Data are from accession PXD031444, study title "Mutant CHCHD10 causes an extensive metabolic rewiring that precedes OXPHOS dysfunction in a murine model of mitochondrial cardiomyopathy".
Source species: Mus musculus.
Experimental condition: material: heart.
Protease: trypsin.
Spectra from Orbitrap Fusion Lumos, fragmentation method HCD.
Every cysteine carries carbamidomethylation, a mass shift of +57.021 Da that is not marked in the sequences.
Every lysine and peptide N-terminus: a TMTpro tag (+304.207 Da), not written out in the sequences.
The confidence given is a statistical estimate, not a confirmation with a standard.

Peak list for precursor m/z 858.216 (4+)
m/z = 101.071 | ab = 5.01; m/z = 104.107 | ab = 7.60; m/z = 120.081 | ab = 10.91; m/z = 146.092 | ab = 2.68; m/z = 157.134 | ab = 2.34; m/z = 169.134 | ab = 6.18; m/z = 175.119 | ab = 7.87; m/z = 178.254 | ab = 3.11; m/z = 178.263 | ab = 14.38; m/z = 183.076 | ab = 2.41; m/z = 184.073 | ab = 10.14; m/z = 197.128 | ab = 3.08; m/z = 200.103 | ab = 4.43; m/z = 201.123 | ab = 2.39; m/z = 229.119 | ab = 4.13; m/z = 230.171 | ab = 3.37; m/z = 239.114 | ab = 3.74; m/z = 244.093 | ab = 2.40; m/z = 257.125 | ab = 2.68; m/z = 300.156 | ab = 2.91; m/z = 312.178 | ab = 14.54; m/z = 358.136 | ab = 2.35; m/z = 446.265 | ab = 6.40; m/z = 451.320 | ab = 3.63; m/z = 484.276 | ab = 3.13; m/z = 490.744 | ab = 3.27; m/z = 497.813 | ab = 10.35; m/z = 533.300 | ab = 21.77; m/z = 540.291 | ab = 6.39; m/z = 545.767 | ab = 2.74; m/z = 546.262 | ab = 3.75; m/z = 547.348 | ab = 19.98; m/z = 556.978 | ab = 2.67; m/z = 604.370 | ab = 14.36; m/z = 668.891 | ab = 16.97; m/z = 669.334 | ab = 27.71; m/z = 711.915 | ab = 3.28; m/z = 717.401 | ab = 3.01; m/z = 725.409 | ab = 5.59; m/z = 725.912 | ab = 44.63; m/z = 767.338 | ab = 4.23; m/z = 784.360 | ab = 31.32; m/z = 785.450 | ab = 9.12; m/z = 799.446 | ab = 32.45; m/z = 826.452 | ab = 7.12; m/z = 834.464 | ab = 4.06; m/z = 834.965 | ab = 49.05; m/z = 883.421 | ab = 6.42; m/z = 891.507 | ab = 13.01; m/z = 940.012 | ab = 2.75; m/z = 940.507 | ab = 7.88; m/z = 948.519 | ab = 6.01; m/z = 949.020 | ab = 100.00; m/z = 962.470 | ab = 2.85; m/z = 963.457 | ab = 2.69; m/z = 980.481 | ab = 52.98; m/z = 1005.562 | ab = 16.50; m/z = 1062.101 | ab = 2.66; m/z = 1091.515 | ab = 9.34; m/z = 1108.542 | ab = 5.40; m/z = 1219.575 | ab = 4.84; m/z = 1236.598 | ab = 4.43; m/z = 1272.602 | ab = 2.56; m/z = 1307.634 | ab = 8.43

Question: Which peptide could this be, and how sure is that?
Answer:
- QKEVNENFAIDLIAQQPVN[+0.9840]EVEHR (99%)

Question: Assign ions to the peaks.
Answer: 101.071 [imm. Q], 120.081 [imm. F], 169.134 [internal PV-CO], 175.119 [y1], 197.128 [internal PV], 200.103 [internal AQ], 201.123 [internal EV-CO], 229.119 [internal EV], 244.093 [internal NE], 257.125 [internal QQ], 300.156 [internal AID], 312.178 [y2], 358.136 [internal NEN], 490.744 [y8^2], 497.813 [b3^2], 540.291 [y4], 545.767 [y9-H2O^2], 546.262 [y9-NH3^2], 547.348 [b4^2], 604.370 [b5^2], 668.891 [b6^2], 669.334 [y5], 717.401 [b7-NH3^2], 725.912 [b7^2], 767.338 [y6-NH3], 784.360 [y6], 799.446 [b8^2], 826.452 [b9-NH3^2], 834.965 [b9^2], 883.421 [y7], 891.507 [b10^2], 940.012 [b11-H2O^2], 940.507 [b11-NH3^2], 949.020 [b11^2], 962.470 [y8-H2O], 963.457 [y8-NH3], 980.481 [y8], 1005.562 [b12^2], 1062.101 [b13^2], 1091.515 [y9-NH3], 1108.542 [y9], 1219.575 [y10-NH3], 1236.598 [y10], 1307.634 [y11]